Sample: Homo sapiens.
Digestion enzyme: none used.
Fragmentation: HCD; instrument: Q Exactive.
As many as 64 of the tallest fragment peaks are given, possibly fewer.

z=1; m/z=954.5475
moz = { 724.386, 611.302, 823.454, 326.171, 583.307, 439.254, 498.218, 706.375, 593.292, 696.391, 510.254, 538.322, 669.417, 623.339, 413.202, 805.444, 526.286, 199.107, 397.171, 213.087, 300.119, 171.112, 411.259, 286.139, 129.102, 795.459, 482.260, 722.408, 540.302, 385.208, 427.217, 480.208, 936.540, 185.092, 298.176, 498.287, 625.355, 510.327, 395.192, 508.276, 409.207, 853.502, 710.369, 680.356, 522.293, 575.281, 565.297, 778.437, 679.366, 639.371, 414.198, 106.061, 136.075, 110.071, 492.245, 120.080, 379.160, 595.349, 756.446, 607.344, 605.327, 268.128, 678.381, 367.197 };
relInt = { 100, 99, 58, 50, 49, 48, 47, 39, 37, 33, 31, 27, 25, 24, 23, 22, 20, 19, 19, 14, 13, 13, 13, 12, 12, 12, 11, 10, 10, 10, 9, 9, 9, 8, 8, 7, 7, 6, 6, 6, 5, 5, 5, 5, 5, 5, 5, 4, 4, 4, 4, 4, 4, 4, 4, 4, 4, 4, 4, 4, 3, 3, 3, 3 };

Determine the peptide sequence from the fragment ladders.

The neutral mass of the precursor (m/z 954.5475, 1+) is 953.540 Da.

From a start of water plus a proton (19.018), the y ions read from the C-terminal end:
y? 669.417: +650.399 = a gap that this step does not resolve
y? 756.446: +87.029 = S
y? 853.502: +97.056 = P
The whole peptide (MH+) lies 101.05 above the last y ion, matching T

Reading from the N-terminal end, the b series starts at a proton (1.007):
b2 199.107: +198.100 = a gap consistent with P + T
b3 286.139: +87.032 = S
b5 498.218: +212.079 = a gap consistent with D + P
b6 611.302: +113.084 = L/I
b7 724.386: +113.084 = L/I
b8 823.454: +99.068 = V
The gap from the last b ion to the whole peptide (MH+, less water) is 113.08, which corresponds to L/I

Reading, N- to C-terminus: TPS[212.079]LLVL (unresolved stretches are given as masses). Leu and Ile weigh the same, so both are written L.

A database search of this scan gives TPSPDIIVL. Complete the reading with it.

Gap 212.079 -> PD (212.080)
Peptide mass: 953.543 Da (calculated).

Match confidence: 0.99
Identified fragments: {"a2": 171.112, "internal PS": 185.092, "b2": 199.107, "internal PD": 213.087, "b3": 286.139, "internal SPD": 300.119, "internal PDI": 326.171, "internal PSPD": 397.171, "internal SPDI": 413.202, "internal PDII": 439.254, "b5-H2O": 480.208, "b5": 498.218, "internal PSPDI": 510.254, "internal PDIIV": 538.322, "a6": 583.307, "b6-H2O": 593.292, "b6": 611.302, "internal PSPDII": 623.339, "y6": 669.417, "a7": 696.391, "b7-H2O": 706.375, "b7": 724.386, "y7": 756.446, "a8": 795.459, "b8-H2O": 805.444, "b8": 823.454, "y8": 853.502, "precursor-H2O": 936.540}